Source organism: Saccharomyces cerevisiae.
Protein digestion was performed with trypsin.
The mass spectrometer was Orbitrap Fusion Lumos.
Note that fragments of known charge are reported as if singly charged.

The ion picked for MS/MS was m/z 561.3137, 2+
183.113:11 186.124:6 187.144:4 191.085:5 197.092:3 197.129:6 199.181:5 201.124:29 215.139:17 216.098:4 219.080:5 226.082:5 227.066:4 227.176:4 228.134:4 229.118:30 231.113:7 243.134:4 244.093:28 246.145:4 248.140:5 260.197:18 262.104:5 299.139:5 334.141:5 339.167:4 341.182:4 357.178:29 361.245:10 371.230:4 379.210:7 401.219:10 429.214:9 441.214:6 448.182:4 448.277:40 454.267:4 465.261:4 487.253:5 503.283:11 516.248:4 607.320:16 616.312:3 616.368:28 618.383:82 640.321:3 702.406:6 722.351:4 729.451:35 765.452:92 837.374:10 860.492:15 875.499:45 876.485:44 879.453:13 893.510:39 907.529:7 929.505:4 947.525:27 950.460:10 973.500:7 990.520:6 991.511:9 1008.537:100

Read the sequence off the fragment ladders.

A precursor at m/z 561.3137 with charge 2+ means a neutral mass of 1120.613 Da.

From the C-terminus, the y series, with water plus one proton (19.018) as its origin:
y2 260.197: +241.179 = a gap, perhaps K + L/I
y3 361.245: +101.048 = T
y4 448.277: +87.032 = S
y6 618.383: +170.106 = a gap, perhaps A + V, or G + L/I
y7 765.452: +147.069 = F
y8 893.510: +128.058 = Q
y9 1008.537: +115.027 = D
The gap from the last y ion to the whole peptide (MH+) is 113.08, which corresponds to L/I

For the b series, read from the N-terminus and start from a proton (1.007):
b2 229.118: +228.111 = a gap, perhaps D + L/I, or E + V, or M + P
b3 357.178: +128.060 = Q

These steps get as far as LDQF<gap 170.106>ST<gap 241.179>, leaving the gaps open. Leu and Ile weigh the same, so both are written L.

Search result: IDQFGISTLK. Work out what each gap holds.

170.106 = GI (calculated 170.106)
241.179 = LK (calculated 241.179)
Calculated mass 1120.613 Da; observed 1120.613 Da.

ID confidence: confident
Peak assignments: 260.197 y2+ | 361.245 y3+ | 448.277 y4+ | 618.383 y6+ | 765.452 y7+ | 893.510 y8+ | 1008.537 y9+ | 229.118 b2+ | 357.178 b3+ | 875.499 y8-H2O+ | 876.485 y8-NH3+ | 990.520 y9-H2O+ | 991.511 y9-NH3+ | 339.167 b3-H2O+ | 201.124 a2+ | 187.144 TL-CO internal | 197.129 TL-H2O internal | 215.139 TL internal | 216.098 DQ-CO internal | 244.093 DQ internal | 448.182 DQFG internal